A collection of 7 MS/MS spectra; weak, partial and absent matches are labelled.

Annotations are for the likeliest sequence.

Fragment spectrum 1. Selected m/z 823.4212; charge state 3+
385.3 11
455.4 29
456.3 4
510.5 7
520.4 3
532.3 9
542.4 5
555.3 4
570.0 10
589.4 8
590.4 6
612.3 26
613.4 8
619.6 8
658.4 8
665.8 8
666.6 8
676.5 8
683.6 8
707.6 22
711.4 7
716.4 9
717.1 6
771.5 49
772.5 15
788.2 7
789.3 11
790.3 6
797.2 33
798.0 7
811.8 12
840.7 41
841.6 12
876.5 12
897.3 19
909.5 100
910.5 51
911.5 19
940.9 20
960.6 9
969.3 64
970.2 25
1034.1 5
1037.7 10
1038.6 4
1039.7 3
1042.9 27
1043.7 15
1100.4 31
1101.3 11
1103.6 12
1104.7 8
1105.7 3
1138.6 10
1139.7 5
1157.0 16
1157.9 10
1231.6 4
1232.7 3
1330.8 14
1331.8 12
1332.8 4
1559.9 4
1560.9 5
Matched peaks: 555.3 y4, 612.3 y5, 711.4 y6, 909.5 y8, 455.4 y8++, 1037.7 y9, 1138.6 y10, 570.0 y10++, 619.6 y11++, 683.6 y12++, 797.2 y14++, 840.7 y15++, 897.3 y16++, 940.9 y17++, 969.3 y18++, 1042.9 y19++, 1100.4 y20++, 1157.0 y21++, 385.3 b3, 532.3 b4, 589.4 b5, 676.5 b6, 876.5 b8, 1103.6 b10, 1231.6 b11, 1330.8 b12, 665.8 b12++, 716.4 b13++, 1559.9 b14, 658.4 b6-H2O, 707.6 b13-H2O++, 771.5 b7-H2O or b14-H2O++, 613.4 y5 iso1, 910.5 y8 iso1, 1038.6 y9 iso1, 1104.7 b10 iso1, 1139.7 y10 iso1, 1232.7 b11 iso1, 1331.8 b12 iso1, 1560.9 b14 iso1
Best match: (carb)-LLDFGSLSNLQVTQPTVGM(ox)NFK (strong)
Calculated monoisotopic mass: 2467.2417 Da
Cleavages seen: 16 of 21
Observed mass: 2467.242 Da

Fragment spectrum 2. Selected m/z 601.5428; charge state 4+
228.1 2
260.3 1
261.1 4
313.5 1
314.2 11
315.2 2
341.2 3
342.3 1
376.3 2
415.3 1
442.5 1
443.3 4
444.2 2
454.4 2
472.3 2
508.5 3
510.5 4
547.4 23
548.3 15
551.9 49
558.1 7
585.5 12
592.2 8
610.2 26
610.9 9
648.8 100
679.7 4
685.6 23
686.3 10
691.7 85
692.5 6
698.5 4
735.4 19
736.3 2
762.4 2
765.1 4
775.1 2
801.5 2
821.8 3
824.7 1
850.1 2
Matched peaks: 686.3 y5, 801.5 y6, 508.5 y8++, 472.3 y12+++, 765.1 y13++, 510.5 y13+++, 821.8 y14++, 610.2 y16+++, 648.8 y17+++, 691.7 y18+++, 735.4 y19+++, 698.5 y12-H2O++, 314.2 b3-H2O, 443.3 b4-H2O
Best match: EAMEDGEIDGNKVTLDWAK(cam)PK (very weak) / EAMEDGEIDGNKVTLD(cam)WAKPK (very weak) / EAMEDGEIDGNK(cam)VTLDWAKPK (very weak) / EAMEDGEID(cam)GNKVTLDWAKPK (very weak)
The site of the modification is ambiguous.
Observed mass: 2402.142 Da

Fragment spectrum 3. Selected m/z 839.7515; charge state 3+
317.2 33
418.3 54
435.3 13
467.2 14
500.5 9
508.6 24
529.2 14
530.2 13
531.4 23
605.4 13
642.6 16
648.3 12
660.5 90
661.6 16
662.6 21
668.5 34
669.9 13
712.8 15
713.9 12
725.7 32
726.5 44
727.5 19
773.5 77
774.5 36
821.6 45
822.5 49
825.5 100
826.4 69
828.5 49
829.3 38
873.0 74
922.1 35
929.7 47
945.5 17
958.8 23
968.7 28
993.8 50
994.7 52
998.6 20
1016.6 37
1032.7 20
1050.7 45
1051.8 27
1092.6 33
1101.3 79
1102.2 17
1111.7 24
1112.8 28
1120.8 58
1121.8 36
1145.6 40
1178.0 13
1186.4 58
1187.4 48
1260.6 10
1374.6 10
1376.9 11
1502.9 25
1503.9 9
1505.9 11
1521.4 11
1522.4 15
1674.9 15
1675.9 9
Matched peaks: 317.2 y3, 418.3 y4, 531.4 y5, 660.5 y6, 773.5 y7, 968.7 y17++, 467.2 b4, 945.5 b8, 1016.6 b9, 1145.6 b10, 1260.6 b11, 873.0 b15++, 929.7 b16++, 993.8 b17++, 1050.7 b18++, 1101.3 b19++, 1186.4 b21++, 998.6 y9-NH3, 828.5 b14-H2O++, 1120.8 b20-H2O++, 661.6 y6 iso1, 774.5 y7 iso1
Best match: FGYVDFESAEDLEK(carb)ALELTGLK (strong)
Calculated monoisotopic mass: 2516.2323 Da
Cleavages seen: 12 of 21
Observed mass: 2516.233 Da

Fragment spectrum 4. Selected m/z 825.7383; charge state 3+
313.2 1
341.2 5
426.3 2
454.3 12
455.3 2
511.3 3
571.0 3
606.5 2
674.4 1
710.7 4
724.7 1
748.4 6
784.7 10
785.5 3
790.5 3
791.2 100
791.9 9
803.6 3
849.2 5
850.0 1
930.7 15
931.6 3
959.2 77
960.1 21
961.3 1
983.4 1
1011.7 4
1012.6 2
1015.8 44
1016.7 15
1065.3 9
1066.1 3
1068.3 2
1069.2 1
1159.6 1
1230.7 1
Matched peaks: 1011.7 y17++, 341.2 b4, 454.3 b5, 511.3 b6, 674.4 b7, 803.6 b8, 1159.6 b11, 1230.7 b12, 426.3 a5, 455.3 b5 iso1
Best match: GALVLGYEGWLAGYQM(cam)NFETAK (very weak) / GALVLGYEGWLAGYQMNFE(cam)TAK (very weak)
The site of the modification is ambiguous.
Observed mass: 2474.193 Da

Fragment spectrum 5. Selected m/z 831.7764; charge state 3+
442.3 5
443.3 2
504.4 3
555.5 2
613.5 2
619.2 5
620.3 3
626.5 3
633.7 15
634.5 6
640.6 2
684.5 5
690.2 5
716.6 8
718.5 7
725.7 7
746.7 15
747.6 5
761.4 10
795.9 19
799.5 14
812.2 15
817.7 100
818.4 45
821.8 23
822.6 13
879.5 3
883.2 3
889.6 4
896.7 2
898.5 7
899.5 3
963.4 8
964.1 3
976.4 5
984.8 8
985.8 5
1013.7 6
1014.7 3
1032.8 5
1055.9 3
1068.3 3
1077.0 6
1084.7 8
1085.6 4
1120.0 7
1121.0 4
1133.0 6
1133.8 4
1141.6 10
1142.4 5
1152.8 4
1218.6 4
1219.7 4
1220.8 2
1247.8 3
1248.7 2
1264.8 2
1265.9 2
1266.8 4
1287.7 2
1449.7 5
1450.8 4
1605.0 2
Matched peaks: 504.4 y4, 619.2 y5, 718.5 y6, 889.6 y7, 984.8 y16++, 1141.6 y19++, 761.4 y19+++, 746.7 b13++, 1605.0 b14, 795.9 y13-H2O++ or y13-NH3++
Best match: LVEALC(cam)AEHQINLIK(carb)VDDNKK (moderate)
Observed mass: 2492.307 Da

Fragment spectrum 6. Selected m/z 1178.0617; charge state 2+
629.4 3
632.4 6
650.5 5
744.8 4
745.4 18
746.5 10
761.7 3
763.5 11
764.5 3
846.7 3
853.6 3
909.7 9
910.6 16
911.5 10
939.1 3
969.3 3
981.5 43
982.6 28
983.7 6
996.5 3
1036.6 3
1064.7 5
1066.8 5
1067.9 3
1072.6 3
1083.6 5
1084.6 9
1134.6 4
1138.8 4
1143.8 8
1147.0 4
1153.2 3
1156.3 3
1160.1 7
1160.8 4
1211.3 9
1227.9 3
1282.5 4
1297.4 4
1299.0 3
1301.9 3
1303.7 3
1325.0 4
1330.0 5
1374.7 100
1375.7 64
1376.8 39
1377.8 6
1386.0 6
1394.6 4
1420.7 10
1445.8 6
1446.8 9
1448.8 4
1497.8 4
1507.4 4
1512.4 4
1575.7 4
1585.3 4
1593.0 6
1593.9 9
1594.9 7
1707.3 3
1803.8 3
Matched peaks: 1374.7 y12, 1445.8 y13, 853.6 y15++, 650.5 b5, 910.6 b7, 981.5 b8, 745.4 b6-H2O or y6-H2O, 763.5 y6 or b6, 911.5 b7 iso1, 982.6 b8 iso1, 1375.7 y12 iso1
Best match: (carb)-FMVQTIFAPPNTSDMEAVWK (weak)
Observed mass: 2354.109 Da

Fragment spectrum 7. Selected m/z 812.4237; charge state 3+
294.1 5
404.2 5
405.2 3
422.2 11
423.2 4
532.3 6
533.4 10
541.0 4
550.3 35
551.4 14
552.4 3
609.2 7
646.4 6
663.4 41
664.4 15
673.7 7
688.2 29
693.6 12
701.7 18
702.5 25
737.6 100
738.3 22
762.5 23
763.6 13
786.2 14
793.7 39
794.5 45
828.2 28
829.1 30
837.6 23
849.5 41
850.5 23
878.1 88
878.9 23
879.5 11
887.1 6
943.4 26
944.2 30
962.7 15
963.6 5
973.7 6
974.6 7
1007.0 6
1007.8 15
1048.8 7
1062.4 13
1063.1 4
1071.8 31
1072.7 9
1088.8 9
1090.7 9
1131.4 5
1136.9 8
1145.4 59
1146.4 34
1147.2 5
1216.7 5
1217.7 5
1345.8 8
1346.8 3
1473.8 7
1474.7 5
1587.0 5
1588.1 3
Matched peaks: 294.1 y2, 422.2 y3, 550.3 y4, 663.4 y5, 762.5 y6, 849.5 y7, 962.7 y8, 1090.7 y10, 973.7 b8, 1216.7 b10, 1345.8 b11, 701.7 b12++, 1473.8 b13, 737.6 b13++, 793.7 b14++, 837.6 b15++, 887.1 b16++, 943.4 b17++, 1007.8 b18++, 1071.8 b19++, 1145.4 b20++, 404.2 y3-H2O, 532.3 y4-H2O, 533.4 y4-NH3, 646.4 y5-NH3, 1088.8 y19-H2O++, 878.1 b16-H2O++, 423.2 y3 iso1, 551.4 y4 iso1, 664.4 y5 iso1, 763.6 y6 iso1, 850.5 y7 iso1, 963.6 y8 iso1, 1346.8 b11 iso1, 1474.7 b13 iso1
Best match: (cam)-AIDALREFNEEGALSVLQQFK (very weak) / AIDALRE(cam)FNEEGALSVLQQFK (very weak) / AID(cam)ALREFNEEGALSVLQQFK (very weak)
The site of the modification is ambiguous.
Observed mass: 2434.249 Da

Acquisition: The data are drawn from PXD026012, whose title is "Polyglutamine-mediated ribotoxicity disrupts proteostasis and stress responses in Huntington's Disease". The study's record names Homo sapiens and Mus musculus. Digestion: trypsin. The fragment scans are low resolution (about ±0.5 m/z).